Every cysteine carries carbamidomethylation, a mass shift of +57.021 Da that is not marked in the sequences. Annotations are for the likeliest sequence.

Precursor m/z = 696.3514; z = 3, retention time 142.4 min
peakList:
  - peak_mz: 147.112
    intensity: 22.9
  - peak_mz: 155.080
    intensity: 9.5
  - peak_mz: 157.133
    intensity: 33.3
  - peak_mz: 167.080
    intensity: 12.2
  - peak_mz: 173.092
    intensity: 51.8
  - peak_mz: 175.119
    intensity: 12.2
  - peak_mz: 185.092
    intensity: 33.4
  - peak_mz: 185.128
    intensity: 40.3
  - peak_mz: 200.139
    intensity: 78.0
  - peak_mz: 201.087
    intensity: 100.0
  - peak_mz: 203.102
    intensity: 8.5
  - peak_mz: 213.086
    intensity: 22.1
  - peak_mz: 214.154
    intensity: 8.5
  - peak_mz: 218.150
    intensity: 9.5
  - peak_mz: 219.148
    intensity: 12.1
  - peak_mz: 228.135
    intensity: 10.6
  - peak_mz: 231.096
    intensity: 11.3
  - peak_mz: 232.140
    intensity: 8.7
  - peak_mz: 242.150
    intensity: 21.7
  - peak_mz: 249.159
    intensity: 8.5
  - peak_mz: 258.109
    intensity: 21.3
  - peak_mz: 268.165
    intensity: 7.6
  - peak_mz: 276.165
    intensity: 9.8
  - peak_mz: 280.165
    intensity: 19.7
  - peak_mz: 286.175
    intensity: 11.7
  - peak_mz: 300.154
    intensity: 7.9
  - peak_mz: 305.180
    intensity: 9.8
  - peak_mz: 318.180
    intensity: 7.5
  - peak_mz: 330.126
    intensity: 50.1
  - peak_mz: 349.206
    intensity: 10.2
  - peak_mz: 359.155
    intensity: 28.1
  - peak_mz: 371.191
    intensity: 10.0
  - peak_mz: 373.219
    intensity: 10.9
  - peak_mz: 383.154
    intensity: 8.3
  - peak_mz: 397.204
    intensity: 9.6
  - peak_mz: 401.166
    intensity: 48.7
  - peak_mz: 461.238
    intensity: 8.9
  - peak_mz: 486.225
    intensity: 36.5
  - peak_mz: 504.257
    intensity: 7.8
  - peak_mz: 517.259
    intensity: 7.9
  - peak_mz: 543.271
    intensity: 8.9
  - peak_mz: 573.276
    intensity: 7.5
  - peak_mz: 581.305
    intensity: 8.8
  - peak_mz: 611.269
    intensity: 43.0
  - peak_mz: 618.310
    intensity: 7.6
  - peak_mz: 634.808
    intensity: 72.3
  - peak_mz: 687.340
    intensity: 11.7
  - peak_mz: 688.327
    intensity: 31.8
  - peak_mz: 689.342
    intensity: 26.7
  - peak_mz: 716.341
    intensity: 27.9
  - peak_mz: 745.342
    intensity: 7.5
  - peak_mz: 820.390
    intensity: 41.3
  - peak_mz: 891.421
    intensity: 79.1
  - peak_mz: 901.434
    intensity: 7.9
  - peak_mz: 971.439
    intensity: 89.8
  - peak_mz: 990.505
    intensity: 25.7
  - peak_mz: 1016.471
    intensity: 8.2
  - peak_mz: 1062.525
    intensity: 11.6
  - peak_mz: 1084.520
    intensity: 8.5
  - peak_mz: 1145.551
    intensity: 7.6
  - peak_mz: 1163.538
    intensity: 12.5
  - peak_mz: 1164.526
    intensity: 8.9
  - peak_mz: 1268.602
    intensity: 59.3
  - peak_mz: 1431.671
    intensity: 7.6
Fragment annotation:
  147.112 y1
  218.150 y2
  305.180 y3
  745.342 y7
  971.439 y9
  486.225 y9++
  1084.520 y10
  1268.602 y12
  634.808 y12++
  1431.671 y13
  716.341 y13++
  901.434 y16++
  185.128 b2
  286.175 b3
  543.271 b5
  200.139 y2-H2O
  268.165 b3-H2O
  397.204 b4-H2O
  157.133 a2
  359.155 internal TEQ
  371.191 internal EQI
  461.238 internal IYPS
Peptide call: IATEQIYPSLPEHSSESAK
Confidence: 0.99
Other candidates: n/a
Matched intensity: 41%
Bond coverage: 11 of 18
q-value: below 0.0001
Observed mass: 2086.032 Da
Probable co-eluting peptide: AEEAVAMAEEAAAK (2+, m/z 695.83): b2 201.087, b3 330.126, b4 401.166, y6 618.310, y7 689.342, y9 891.421

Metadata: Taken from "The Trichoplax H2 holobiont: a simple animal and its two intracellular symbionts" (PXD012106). The material is from Trichoplax sp. H2. Sample details: material: whole animals. The protease used was trypsin. The mass spectrometer used was Q Exactive, with HCD as the fragmentation method.